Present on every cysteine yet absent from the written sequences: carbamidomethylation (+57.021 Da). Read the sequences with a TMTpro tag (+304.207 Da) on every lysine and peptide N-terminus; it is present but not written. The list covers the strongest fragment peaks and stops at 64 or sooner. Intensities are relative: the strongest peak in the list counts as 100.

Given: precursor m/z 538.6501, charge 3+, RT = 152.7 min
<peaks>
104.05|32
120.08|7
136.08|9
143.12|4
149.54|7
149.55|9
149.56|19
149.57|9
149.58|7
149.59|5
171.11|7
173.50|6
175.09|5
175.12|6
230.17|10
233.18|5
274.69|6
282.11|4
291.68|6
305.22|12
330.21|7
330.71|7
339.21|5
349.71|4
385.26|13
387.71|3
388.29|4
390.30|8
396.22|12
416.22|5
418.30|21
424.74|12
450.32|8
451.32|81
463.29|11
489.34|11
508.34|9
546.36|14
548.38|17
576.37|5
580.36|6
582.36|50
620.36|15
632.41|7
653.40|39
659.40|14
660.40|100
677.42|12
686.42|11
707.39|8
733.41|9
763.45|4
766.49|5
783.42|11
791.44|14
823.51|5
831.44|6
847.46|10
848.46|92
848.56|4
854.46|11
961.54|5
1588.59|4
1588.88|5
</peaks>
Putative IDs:
1. IAGNMGLAMK (confidence 99%)
Mods: only the fixed ones
Elemental formula: C58[13C]14H126N14[15N]4O18S2
Monoisotopic mass: 1612.9290 Da
Bonds covered: 9 of 9
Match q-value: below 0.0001
Protein: Sterol carrier protein 2 (Scp2, P32020)
Measured neutral mass: 1612.928 Da
What each peak is:
104.05 → M immonium
143.12 → int GL-CO
171.11 → int GL
291.68 → y2^2+
305.22 → tag ion
390.30 → a1
418.30 → b1
451.32 → y1
489.34 → b2
546.36 → b3
582.36 → y2
632.41 → a4
653.40 → y3
660.40 → b4
763.45 → a5
766.49 → y4
791.44 → b5
823.51 → y5
831.44 → b6-NH3
848.46 → b6
961.54 → b7

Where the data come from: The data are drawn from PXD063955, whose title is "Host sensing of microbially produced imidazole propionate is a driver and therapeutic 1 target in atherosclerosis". Source organism: Mus musculus. Protein digestion was performed with trypsin. Spectra were acquired by HCD fragmentation; the instrument was Orbitrap Fusion.